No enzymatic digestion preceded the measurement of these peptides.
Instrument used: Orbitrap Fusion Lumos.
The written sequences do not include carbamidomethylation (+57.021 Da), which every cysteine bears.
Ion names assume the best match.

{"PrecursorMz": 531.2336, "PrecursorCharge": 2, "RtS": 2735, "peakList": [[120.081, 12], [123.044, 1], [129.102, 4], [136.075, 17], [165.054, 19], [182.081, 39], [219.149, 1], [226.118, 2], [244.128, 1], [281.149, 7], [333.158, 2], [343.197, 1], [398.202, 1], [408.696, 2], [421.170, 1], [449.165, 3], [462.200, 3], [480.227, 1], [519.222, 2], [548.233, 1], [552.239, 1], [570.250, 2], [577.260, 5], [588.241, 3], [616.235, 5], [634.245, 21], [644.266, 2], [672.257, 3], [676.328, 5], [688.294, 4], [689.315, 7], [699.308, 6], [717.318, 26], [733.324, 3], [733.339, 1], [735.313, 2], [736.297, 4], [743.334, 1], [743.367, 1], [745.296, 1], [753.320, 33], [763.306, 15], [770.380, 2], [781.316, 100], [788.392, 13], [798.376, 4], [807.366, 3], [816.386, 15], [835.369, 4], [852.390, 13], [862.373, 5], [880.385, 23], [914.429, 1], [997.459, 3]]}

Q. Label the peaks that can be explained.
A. 182.08 = y(1), 281.15 = y(2), 914.43 = y(8), 333.16 = b(3), 462.20 = b(4), 519.22 = b(5), 634.25 = b(6), 781.32 = b(7), 880.39 = b(8), 398.20 = b(4)-CH4SO, 570.25 = b(6)-CH4SO, 616.24 = b(6)-H2O, 717.32 = b(7)-CH4SO, 763.31 = b(7)-H2O, 816.39 = b(8)-CH4SO, 862.37 = b(8)-H2O, 753.32 = a(7), 852.39 = a(8), 449.17 = int EGDF, 120.08 = Imm-F, 136.08 = Imm-Y

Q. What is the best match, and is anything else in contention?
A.
#1 M[Oxidation]GKEGDFVY (99%)

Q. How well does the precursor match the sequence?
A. The m/z calculates to 531.2341, so the error is -0.8 ppm.